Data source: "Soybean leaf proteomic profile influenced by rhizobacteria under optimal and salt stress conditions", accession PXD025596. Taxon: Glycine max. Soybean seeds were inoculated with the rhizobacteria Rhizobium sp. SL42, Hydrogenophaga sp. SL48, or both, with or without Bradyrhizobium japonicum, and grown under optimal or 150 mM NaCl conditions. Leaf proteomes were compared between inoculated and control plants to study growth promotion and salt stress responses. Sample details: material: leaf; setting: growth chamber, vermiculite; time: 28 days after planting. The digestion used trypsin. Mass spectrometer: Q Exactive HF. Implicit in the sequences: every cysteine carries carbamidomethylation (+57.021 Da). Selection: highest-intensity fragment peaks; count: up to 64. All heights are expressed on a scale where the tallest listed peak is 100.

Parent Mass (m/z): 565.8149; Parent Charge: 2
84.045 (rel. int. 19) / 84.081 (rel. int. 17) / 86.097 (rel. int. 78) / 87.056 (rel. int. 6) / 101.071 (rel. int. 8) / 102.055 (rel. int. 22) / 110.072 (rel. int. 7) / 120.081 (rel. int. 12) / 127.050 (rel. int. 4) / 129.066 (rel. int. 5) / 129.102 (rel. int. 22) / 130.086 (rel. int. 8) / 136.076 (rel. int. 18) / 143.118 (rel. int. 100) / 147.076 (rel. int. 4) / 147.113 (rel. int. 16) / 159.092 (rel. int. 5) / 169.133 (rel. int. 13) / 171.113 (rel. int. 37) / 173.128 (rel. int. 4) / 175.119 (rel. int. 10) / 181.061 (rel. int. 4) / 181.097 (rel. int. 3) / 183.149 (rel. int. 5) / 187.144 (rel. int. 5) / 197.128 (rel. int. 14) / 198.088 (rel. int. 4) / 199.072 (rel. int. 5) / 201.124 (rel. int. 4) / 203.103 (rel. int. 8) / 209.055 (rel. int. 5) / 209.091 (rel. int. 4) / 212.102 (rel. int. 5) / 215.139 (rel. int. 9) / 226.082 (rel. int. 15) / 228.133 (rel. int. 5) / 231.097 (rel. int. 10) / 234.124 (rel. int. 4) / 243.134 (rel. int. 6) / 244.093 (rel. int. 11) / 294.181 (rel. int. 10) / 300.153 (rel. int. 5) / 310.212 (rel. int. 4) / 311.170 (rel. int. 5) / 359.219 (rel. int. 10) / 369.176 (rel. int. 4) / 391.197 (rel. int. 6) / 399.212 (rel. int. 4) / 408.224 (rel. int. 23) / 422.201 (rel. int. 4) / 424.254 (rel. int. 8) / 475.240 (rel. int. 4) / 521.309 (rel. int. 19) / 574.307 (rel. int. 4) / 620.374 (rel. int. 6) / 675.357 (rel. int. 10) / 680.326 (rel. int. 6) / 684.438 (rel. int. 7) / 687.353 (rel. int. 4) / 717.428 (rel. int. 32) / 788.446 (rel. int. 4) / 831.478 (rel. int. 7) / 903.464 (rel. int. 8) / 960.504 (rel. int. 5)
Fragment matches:
| m/z | ion |
|---|---|
| 147.113 | y1 |
| 294.181 | y2 |
| 408.224 | y3 |
| 521.309 | y4 |
| 620.374 | y5 |
| 717.428 | y6 |
| 359.219 | y6^2 |
| 831.478 | y7 |
| 960.504 | y8 |
| 171.113 | b2 |
| 300.153 | b3 |
| 129.102 | y1-18 |
| 130.086 | y1-17 |
| 391.197 | y3-17 |
| 143.118 | a2 |
| 169.133 | int(PV-28) |
| 197.128 | int(PV) |
| 212.102 | int(NP) |
| 215.139 | int(IE-28) |
| 226.082 | int(EN-18) |
| 228.133 | int(IN) |
| 243.134 | int(IE) |
| 244.093 | int(EN) |
| 310.212 | int(PVI) |
| 311.170 | int(NPV) |
| 424.254 | int(NPVI) |
| 84.045 | imm. E-18 |
| 84.081 | imm. K-17 |
| 86.097 | imm. L/I |
| 87.056 | imm. N |
| 102.055 | imm. E |
| 120.081 | imm. F |
Hits:
  GIENPVINFK (very strong, 99%)
Mass error: +1.8 ppm | Matched intensity: 75% | Bond coverage: 8 of 9 | Protein: Carboxypeptidase (LOC100796815, I1MNL7) | Organism: Glycine max | Residues whose order the peaks leave open: G1-I2